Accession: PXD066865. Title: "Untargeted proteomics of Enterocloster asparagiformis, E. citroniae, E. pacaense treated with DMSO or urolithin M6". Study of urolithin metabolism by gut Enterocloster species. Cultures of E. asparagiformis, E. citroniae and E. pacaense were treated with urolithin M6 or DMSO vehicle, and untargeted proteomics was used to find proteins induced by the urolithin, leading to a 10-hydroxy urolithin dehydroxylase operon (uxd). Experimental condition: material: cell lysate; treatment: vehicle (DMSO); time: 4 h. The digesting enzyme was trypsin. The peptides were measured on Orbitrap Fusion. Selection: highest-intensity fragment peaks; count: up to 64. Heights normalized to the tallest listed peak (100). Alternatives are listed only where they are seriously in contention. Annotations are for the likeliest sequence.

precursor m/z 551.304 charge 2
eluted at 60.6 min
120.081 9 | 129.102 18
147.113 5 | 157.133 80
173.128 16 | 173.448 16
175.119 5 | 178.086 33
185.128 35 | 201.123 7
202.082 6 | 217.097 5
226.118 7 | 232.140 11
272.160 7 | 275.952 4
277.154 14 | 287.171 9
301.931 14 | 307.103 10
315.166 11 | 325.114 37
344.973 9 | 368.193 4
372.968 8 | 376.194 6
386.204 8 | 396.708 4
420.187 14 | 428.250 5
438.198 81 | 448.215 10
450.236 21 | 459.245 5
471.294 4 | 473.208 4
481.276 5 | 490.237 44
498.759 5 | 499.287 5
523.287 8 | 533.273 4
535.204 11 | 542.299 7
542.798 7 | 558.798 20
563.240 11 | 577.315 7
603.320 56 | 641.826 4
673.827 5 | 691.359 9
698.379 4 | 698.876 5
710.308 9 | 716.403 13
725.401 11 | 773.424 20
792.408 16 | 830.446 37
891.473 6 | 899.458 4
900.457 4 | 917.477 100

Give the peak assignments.
  157.133 a2
  173.128 internal-LS-CO
  175.119 y1
  185.128 b2
  201.123 internal-LS
  202.082 internal-NS
  272.160 b3
  315.166 internal-LSGG
  368.193 b5-H2O
  376.194 y3
  386.204 b5
  450.236 y9-H2O 2+
  459.245 y9 2+
  471.294 a6
  473.208 y4-NH3
  481.276 b6-H2O
  490.237 y4
  499.287 b6
  542.299 p-H2O 2+
  542.798 p-H2O 2+ isotope
  603.320 y5
  716.403 y6
  773.424 y7
  830.446 y8
  900.457 y9-NH3
  917.477 y9

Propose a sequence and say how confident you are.
ALSGGLINNSR, probability 0.99

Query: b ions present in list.
b2, b3, b5 and b6.